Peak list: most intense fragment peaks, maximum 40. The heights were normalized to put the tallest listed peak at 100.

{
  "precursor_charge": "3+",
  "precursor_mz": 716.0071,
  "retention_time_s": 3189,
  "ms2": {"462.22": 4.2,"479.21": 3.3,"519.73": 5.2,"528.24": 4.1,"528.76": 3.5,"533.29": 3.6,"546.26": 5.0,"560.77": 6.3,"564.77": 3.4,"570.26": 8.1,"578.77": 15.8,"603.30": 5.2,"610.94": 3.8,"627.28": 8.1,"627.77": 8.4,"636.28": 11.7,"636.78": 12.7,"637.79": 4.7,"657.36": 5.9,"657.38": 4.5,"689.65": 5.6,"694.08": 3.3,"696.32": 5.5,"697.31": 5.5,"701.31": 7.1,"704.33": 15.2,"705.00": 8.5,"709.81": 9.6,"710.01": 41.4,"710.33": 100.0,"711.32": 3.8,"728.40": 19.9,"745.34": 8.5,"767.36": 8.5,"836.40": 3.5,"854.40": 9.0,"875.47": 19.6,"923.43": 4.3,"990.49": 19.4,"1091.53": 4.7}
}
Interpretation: SVDGHSLASSNTDFAFSLYK
ID confidence: fairly confident
Modified residues: none
Calculated mass: 2145.0015 Da
Error: -0.9 ppm
Intensity explained: 83%
Bond coverage: 9 of 19
Measured neutral mass: 2144.999 Da
Residues whose order the peaks leave open: S1-L7, F16-K20
Annotation: 462.22 b10-H2O^2 | 519.73 b11-NH3^2 | 528.24 b11^2 | 546.26 y9^2 | 570.26 b12-NH3^2 | 578.77 b12^2 | 603.30 y10^2 | 627.28 b13-H2O^2 | 627.77 b13-NH3^2 | 636.28 b13^2 | 636.78 b13^2 13C | 657.36 y5 | 696.32 b7 | 701.31 b14-NH3^2 | 709.81 b14^2 | 710.01 prec-H2O^3 | 710.33 prec-NH3^3 | 728.40 y6 | 745.34 b15^2 | 767.36 b8 | 836.40 b9-H2O | 854.40 b9 | 875.47 y7 | 923.43 b10-H2O | 990.49 y8 | 1091.53 y9

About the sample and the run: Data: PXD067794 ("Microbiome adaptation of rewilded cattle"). The sample was sourced from Bos taurus. Sample conditions: material: feces; setting: rewilded free-ranging herd, forest and coastal foraging; extract: microbial cell protein, in-gel tryptic digest. Cleaved with trypsin. Spectra from timsTOF Pro.